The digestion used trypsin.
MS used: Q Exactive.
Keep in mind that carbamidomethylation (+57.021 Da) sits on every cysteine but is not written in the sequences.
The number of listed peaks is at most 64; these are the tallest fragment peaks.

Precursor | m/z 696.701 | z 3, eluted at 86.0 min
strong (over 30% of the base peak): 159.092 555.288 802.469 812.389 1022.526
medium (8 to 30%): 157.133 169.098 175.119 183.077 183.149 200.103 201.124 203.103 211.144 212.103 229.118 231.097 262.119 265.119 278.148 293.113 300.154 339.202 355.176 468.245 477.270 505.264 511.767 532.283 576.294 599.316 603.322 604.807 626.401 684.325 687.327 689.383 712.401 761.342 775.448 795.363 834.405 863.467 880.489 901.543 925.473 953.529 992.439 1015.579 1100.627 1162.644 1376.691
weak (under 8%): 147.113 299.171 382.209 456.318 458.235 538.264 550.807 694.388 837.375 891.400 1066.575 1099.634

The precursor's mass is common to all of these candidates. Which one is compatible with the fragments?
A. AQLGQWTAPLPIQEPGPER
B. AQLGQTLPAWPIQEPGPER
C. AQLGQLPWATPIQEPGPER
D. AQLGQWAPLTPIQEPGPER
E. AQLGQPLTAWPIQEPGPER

Select B (AQLGQTLPAWPIQEPGPER). Count the b and y ions that match: 11 for A, 16 for B, 11 for C, 11 for D and 13 for E.

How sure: secure, 99%
Fragment ions: 175.12 is y1, 458.24 is y4, 555.29 is y5, 278.15 is y5++, 684.33 is y6, 812.39 is y7, 925.47 is y8, 1022.53 is y9, 511.77 is y9++, 604.81 is y10++, 1376.69 is y12, 200.10 is b2, 599.32 is b6, 712.40 is b7, 880.49 is b9, 1066.58 is b10, 538.26 is y5-NH3, 795.36 is y7-NH3, 183.08 is b2-NH3, 694.39 is b7-H2O, 863.47 is b9-NH3, 169.10 is int(PA), 183.15 is int(LP-CO), 211.14 is int(LP), 299.17 is int(QLG), 339.20 is int(PIQ), 355.18 is int(PAW), 468.25 is int(PIQE), 159.09 is immonium W